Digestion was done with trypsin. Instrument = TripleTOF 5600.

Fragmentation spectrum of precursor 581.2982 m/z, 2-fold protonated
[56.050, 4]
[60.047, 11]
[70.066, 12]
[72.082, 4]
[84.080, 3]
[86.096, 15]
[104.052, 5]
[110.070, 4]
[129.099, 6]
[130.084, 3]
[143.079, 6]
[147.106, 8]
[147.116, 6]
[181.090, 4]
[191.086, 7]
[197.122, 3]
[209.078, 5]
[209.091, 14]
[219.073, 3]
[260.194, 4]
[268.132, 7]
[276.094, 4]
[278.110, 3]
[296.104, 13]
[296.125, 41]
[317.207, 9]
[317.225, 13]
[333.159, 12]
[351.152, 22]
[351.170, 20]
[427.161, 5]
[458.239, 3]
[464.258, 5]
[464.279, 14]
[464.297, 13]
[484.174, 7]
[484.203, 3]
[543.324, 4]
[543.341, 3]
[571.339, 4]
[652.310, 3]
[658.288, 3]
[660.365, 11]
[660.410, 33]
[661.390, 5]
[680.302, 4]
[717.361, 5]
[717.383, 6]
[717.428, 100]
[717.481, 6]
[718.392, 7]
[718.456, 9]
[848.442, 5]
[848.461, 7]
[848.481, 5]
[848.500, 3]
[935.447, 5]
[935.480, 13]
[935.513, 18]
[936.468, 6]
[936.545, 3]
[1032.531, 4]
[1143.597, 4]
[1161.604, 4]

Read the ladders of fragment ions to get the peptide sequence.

The precursor m/z of 581.2982 at charge 2+ translates to a neutral mass of 1160.582 Da.

Reading from the C-terminal end, the y series starts at water plus a proton (19.018):
y1 147.116: +128.098 = K
y2 260.194: +113.078 = L/I
y3 317.225: +57.031 = G
y4 464.279: +147.054 = F
y6 660.410: +196.131 = a gap that could be P + V
y7 717.428: +57.018 = G
y8 848.461: +131.033 = M
y10 1032.531: +184.070 = a gap that could be P + S
Last y ion to whole peptide (MH+): 129.06 = E

These singly charged ions give only part of the sequence: E<184.070>MG<196.131>FGLK. Each L may be isoleucine.

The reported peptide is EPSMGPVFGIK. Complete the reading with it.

184.070 Da is PS, whose residues add up to 184.085.
196.131 Da is PV, whose residues add up to 196.121.
The peptide's calculated mass is 1160.590 Da.

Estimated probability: 95%
What each peak is:
60.05,S immonium
70.07,P immonium
72.08,V immonium
84.08,K-NH3 immonium
86.10,L/I immonium
104.05,M immonium
129.10,y1-H2O
130.08,y1-NH3
147.12,y1
209.09,b2-H2O
260.19,y2
296.13,b3-H2O
317.23,y3
427.16,b4-H2O
464.28,y4
484.17,b5-H2O
660.41,y6
680.30,b7-H2O
717.43,y7
848.46,y8
935.51,y9
1032.53,y10
1161.60,parent